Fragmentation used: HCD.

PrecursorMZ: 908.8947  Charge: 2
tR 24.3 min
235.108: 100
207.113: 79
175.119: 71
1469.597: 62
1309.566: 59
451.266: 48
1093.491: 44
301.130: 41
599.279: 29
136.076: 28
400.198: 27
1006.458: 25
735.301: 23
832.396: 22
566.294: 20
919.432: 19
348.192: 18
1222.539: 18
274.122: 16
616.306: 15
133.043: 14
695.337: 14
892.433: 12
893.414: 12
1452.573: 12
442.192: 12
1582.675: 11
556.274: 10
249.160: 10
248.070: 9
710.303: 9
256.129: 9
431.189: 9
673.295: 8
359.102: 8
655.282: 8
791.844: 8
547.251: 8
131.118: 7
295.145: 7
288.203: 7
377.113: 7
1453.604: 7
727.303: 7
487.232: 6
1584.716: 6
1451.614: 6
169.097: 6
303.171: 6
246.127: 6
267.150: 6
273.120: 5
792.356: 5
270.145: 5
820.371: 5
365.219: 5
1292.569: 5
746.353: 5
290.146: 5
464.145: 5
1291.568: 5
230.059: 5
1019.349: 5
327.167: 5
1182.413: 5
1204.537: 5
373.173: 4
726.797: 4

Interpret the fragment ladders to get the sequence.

The precursor at m/z 908.8947, charge 2+, has a neutral mass of 1815.775 Da.

y-ion ladder, read starting at the C-terminus, from H2O plus a proton (19.018):
y1 175.119: +156.101 = R
y2 288.203: +113.084 = L/I
y3 451.266: +163.063 = Y
y4 566.294: +115.028 = D
y5 695.337: +129.043 = E
y6 832.396: +137.059 = H
y7 919.432: +87.036 = S
y8 1006.458: +87.026 = S
y9 1093.491: +87.033 = S
y10 1222.539: +129.048 = E
y11 1309.566: +87.027 = S
y12 1469.597: +160.031 = C(+57.02)
y13 1582.675: +113.078 = L/I
Remainder from the last y ion to MH+: 234.11 = tentatively A + Y, or F + S, or H + P, order unknown

b ladder from the N-terminus, baseline proton = 1.007:
b2 235.108: +234.101 = tentatively A + Y, or F + S, or H + P, order unknown
b3 348.192: +113.084 = L/I

Putting the steps together: [234.101]LC(+57.02)SESSSHEDYLR. This is not a full sequence. I and L are not distinguished.

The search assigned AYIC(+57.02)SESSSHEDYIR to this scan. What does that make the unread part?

234.101 Da is AY, whose residues add up to 234.100.
The whole peptide comes to 1815.773 Da, against 1815.775 measured.

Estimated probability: 99%
Peak labels: {"235.108": "b2", "207.113": "a2", "175.119": "y1", "1469.597": "y12", "1309.566": "y11", "451.266": "y3", "1093.491": "y9", "136.076": "immonium Y", "1006.458": "y8", "735.301": "y12++", "832.396": "y6", "566.294": "y4", "919.432": "y7", "348.192": "b3", "1222.539": "y10", "274.122": "internal IC(+57.02)", "133.043": "immonium C(cam)", "695.337": "y5", "1452.573": "y12-NH3", "1582.675": "y13", "248.070": "internal C(+57.02)S", "359.102": "internal C(+57.02)SE-H2O", "655.282": "y11++", "791.844": "y13++", "547.251": "y9++", "288.203": "y2", "377.113": "internal C(+57.02)SE", "246.127": "internal IC(+57.02)-CO", "1292.569": "y11-H2O isotope", "464.145": "internal C(+57.02)SES", "1291.568": "y11-H2O", "230.059": "internal C(+57.02)S-H2O"}